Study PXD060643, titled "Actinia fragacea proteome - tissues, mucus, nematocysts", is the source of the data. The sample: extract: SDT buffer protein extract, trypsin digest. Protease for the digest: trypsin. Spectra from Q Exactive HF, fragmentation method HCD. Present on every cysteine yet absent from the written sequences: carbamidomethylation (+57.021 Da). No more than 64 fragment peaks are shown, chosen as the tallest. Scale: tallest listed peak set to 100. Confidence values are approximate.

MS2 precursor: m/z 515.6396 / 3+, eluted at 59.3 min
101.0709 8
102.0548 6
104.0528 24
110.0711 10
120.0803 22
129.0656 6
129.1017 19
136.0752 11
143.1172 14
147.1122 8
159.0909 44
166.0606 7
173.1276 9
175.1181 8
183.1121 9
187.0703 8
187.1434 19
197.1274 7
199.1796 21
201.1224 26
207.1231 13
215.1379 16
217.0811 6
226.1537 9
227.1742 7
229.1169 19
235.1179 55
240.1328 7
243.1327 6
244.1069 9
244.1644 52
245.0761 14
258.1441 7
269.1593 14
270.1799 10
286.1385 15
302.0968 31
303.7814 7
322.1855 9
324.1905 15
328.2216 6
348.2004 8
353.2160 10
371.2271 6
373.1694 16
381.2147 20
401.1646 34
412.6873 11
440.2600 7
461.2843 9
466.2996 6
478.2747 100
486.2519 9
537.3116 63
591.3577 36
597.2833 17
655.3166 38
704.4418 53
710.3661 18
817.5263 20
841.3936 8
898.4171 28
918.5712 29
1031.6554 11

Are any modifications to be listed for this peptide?
No modifications to list.

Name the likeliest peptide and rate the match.
IDEGVITIIIPHPK (confident, 99%)

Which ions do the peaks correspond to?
[(147.1122, "y1"), (244.1644, "y2"), (478.2747, "y4"), (591.3577, "y5"), (704.4418, "y6"), (817.5263, "y7"), (918.5712, "y8"), (1031.6554, "y9"), (229.1169, "b2"), (129.1017, "y1-H2O"), (226.1537, "y2-H2O"), (710.3661, "b7-H2O"), (201.1224, "a2"), (270.1799, "int. GVI"), (286.1385, "int. EGV"), (302.0968, "int. DEG"), (328.2216, "int. ITI"), (348.2004, "int. IPH"), (371.2271, "int. GVIT"), (401.1646, "int. DEGV"), (461.2843, "int. IIPH"), (102.0548, "E immonium"), (110.0711, "H immonium")]

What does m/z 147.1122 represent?
That's y1 at m/z 147.1122, in other words the last residue (K), charge 1+.

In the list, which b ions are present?
b2.